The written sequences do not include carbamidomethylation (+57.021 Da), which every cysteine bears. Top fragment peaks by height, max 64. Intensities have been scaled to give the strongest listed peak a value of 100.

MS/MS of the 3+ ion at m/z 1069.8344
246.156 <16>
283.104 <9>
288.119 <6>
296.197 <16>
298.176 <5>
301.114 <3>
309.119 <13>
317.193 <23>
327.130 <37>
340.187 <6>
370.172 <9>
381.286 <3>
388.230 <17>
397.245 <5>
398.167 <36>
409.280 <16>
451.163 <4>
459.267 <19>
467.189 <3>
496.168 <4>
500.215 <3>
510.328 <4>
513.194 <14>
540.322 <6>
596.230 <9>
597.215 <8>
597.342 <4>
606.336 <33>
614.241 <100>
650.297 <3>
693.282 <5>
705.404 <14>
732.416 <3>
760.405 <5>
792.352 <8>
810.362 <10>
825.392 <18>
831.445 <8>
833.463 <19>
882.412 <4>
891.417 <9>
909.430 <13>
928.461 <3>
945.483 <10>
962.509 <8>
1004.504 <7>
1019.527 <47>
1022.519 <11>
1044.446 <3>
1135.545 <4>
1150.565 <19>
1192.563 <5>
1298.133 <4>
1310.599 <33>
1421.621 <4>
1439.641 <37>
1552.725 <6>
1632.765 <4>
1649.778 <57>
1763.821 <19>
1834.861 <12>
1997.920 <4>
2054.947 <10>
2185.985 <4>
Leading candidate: (-17.03)-QTNADTPVVLMGYANPIECMGEQVFAAAAR, confident, 99%
Mods: cyclisation to pyroglutamate on the N-terminus
Matched intensity: 94%
Bond coverage: 25 of 29
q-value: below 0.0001
From protein: Tryptophan synthase alpha chain (trpA, Q0K8H7)
Protein positions: 90-119
Taxon: Cupriavidus necator
Residues the ladder does not order: Q1-N3, P7-V8, A29-R30
Fragment assignments:
- 614.241: b6
- 1649.778: y15
- 1019.527: y10
- 327.130: b3
- 1439.641: y13
- 398.167: b4
- 1310.599: y12
- 606.336: y6
- 317.193: y3
- 459.267: y5
- 1763.821: y16
- 1150.565: y11
- 833.463: y8
- 825.392: y15^2
- 388.230: y4
- 246.156: y2
- 296.197: internal PVV
- 409.280: internal PVVL
- 513.194: b5
- 705.404: y7
- 309.119: b3-H2O
- 909.430: b9
- 1834.861: y17
- 1022.519: b10
- 945.483: y9-NH3
- 2054.947: y19
- 810.362: b8
- 596.230: b6-H2O
- 891.417: b9-H2O
- 370.172: a4
- 962.509: y9
- 597.215: b6-NH3
- 792.352: b8-H2O
- 1004.504: b10-H2O
- 340.187: internal PIE
- 540.322: internal PVVLM
- 1552.725: y14
- 288.119: internal ADT
- 298.176: internal TPV
- 397.245: internal TPVV
- 693.282: b7-H2O
- 1192.563: b12-H2O
- 1421.621: y13-H2O
- 2185.985: y20
- 597.342: internal PVVLMG
- 496.168: b5-NH3
- 1632.765: y15-NH3
- 1997.920: y18
- 1135.545: b11-H2O
- 882.412: y16^2
- 301.114: internal NAD
- 500.215: internal PIEC

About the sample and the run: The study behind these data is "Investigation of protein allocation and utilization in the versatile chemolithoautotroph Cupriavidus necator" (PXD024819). Biological source: Cupriavidus necator H16. The sample: strain: H16 (DSM 428); genome: GCA_000009285.2; material: whole cells; setting: chemostat steady state; medium: minimal medium, ammonium limitation (fructose carbon source); dilution rate: 0.20 per hour. Peptides were generated by digestion with trypsin. MS instrument: Q Exactive HF | fragmentation: HCD.